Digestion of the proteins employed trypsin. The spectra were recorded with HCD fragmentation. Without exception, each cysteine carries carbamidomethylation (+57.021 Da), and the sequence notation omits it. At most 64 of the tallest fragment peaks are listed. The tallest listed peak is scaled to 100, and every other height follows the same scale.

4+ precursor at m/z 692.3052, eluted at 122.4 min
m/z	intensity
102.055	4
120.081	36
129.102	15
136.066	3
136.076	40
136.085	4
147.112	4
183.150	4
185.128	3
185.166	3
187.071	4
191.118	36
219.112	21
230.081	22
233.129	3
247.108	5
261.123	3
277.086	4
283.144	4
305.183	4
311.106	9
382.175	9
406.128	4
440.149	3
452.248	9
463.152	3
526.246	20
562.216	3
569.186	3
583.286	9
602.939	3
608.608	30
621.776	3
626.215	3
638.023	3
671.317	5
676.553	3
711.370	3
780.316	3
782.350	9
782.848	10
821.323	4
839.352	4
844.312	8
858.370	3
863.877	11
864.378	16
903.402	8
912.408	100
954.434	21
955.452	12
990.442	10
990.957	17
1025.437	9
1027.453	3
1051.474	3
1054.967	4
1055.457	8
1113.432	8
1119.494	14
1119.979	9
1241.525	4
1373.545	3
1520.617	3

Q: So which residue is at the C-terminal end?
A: Lysine [K].

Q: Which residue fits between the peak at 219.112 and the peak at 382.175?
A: Observed difference: 163.063. Matching residue: tyrosine (Y). Residue mass: 163.063.

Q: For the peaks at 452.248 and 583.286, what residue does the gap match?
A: The peaks are 131.038 apart, matching methionine (M) with residue mass 131.040.

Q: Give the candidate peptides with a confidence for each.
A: AFYM[Oxidation]EEGVPYCERDYEKMFGTK
How sure: 0.99
Lower-ranked matches: none

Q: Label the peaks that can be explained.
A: immonium E at 102.06; immonium F at 120.08; y(1)-H2O at 129.10; immonium Y at 136.08; y(1) at 147.11; int EG at 187.07; a(2) at 191.12; b(2) at 219.11; int PY-CO at 233.13; int PY at 261.12; int M[Oxidation]E at 277.09; y(5)-H2O++ at 283.14; y(3) at 305.18; int YM[Oxidation] at 311.11; b(3) at 382.18; int M[Oxidation]EE at 406.13; int YM[Oxidation]E at 440.15; y(4) at 452.25; int M[Oxidation]EEG at 463.15; int YM[Oxidation]EE at 569.19; y(5) at 583.29; y(14)+++ at 608.61; b(7)-CH4SO at 780.32; y(12)++ at 782.35; y(12)++ M+1 at 782.85; int PYCERD at 821.32; b(7) at 844.31; y(13)++ at 863.88; y(13)++ M+1 at 864.38; y(14)-H2O++ at 903.40; y(14)++ at 912.41; y(16)++ at 990.44; y(17)++ at 1054.97; y(18)++ at 1119.49

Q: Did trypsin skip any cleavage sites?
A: Missed sites: 2, after R13 and K17.

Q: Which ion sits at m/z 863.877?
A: The ion at m/z 863.877 is y(13)++, corresponding to the last 13 residues (YCERDYEKMFGTK), charge 2+.

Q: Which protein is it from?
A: PDZ and LIM domain protein 7 (PDLIM7, Q9NR12), residues 378 to 399.